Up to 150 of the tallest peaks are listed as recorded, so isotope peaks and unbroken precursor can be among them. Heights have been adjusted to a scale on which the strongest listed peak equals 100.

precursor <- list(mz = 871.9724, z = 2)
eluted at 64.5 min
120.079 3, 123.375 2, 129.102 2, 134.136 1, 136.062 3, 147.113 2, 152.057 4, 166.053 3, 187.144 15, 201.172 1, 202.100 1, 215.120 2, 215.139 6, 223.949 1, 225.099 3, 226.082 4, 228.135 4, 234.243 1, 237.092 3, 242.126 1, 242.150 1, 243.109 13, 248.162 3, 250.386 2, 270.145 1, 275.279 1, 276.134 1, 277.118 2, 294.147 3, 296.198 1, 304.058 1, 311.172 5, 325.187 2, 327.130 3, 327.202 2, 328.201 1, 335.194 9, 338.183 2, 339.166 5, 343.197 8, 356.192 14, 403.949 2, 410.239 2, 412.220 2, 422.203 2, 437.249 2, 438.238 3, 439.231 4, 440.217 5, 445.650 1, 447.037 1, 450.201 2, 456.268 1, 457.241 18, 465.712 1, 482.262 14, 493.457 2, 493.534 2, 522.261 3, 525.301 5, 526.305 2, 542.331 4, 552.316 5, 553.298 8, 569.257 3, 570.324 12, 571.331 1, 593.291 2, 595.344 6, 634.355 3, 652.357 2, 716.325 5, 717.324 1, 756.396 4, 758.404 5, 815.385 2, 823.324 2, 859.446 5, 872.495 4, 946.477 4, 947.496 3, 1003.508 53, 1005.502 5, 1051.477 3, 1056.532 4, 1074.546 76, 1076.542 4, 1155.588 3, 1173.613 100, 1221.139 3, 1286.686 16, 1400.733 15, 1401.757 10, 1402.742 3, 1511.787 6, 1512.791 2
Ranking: {"TIQNIVAGSTYLFSTK": 0.99}
Chemical formula: C79H127N19O25 | Calculated monoisotopic mass: 1741.9251 Da | Precursor error: +3.0 ppm | Matched intensity: 76% | Backbone bonds with an ion: 14 of 15 | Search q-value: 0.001 | Order taken from the database: T1-I2
Peaks accounted for: 120.079 F immonium | 129.102 y1-H2O | 147.113 y1 | 187.144 a2 | 215.139 b2 | 228.135 int(NI) | 242.150 int(IQ) | 243.109 int(QN) | 248.162 y2 | 325.187 b3-H2O | 327.202 int(NIV) | 335.194 y3 | 343.197 b3 | 356.192 int(IQN) | 439.231 b4-H2O | 440.217 b4-NH3 | 457.241 b4 | 482.262 y4 | 542.331 a5 | 552.316 b5-H2O | 553.298 b5-NH3 | 570.324 b5 | 571.331 b5 iso1 | 595.344 y5 | 652.357 b6-NH3 | 756.396 y14-NH3++ | 758.404 y6 | 859.446 y7 | 946.477 y8 | 1003.508 y9 | 1056.532 y10-H2O | 1074.546 y10 | 1155.588 y11-H2O | 1173.613 y11 | 1286.686 y12 | 1400.733 y13 | 1511.787 y14-NH3 | 1512.791 y14-NH3 iso1

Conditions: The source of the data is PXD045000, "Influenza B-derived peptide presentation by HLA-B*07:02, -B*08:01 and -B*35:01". The biological source of the sample is Homo sapiens. The spectra come from peptides that were not subjected to protease digestion. Acquisition was done on Q Exactive.